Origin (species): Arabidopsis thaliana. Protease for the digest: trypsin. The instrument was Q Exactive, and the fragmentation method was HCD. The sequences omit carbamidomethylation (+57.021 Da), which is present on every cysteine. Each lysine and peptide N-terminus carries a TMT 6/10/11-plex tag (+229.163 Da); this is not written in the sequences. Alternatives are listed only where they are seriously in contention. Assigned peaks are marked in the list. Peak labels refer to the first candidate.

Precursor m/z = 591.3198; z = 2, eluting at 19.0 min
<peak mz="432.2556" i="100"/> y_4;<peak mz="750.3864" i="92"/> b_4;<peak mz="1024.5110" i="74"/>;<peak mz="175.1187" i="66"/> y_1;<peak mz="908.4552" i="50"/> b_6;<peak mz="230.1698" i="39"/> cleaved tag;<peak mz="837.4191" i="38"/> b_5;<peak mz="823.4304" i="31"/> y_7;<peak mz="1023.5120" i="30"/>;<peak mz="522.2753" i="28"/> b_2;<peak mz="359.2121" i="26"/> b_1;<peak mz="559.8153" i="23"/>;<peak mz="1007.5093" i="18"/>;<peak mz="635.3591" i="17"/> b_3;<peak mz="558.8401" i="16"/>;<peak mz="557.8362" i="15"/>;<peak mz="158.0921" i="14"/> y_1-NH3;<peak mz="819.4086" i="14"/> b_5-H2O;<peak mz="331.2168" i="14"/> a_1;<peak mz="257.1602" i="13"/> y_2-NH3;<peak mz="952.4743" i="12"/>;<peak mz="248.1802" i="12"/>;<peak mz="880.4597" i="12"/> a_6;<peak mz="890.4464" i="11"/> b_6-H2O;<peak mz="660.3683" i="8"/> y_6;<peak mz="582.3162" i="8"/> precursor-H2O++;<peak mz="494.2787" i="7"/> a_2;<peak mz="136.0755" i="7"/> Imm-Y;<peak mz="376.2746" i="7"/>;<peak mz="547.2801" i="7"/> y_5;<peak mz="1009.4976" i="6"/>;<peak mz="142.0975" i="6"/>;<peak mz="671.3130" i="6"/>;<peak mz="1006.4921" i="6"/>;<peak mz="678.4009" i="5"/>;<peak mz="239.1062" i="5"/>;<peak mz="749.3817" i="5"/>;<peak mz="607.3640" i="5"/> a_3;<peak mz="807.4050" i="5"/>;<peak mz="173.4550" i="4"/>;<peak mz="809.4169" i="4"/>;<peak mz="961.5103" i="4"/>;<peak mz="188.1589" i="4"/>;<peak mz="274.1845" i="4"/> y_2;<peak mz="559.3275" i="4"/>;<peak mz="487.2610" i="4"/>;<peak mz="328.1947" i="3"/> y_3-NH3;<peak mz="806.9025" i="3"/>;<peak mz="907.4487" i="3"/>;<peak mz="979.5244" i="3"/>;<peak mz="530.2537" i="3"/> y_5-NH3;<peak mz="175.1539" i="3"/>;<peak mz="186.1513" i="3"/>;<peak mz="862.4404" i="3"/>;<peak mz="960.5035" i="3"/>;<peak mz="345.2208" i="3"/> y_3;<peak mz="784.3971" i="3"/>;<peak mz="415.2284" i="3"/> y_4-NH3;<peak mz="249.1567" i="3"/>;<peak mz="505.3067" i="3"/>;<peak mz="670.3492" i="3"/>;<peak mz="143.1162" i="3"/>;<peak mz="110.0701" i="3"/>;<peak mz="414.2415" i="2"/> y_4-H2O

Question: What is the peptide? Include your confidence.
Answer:
1. EYIDSAVR, probability 0.99

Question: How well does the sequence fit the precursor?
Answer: The calculated m/z is 591.3218, so the error is -3.4 ppm.

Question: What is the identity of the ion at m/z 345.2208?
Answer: m/z 345.2208 represents y_3, namely the last 3 residues (AVR), charge 1+.

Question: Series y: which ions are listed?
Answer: y1, y2, y3, y4, y5, y6 and y7.

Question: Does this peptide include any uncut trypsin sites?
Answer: There are none.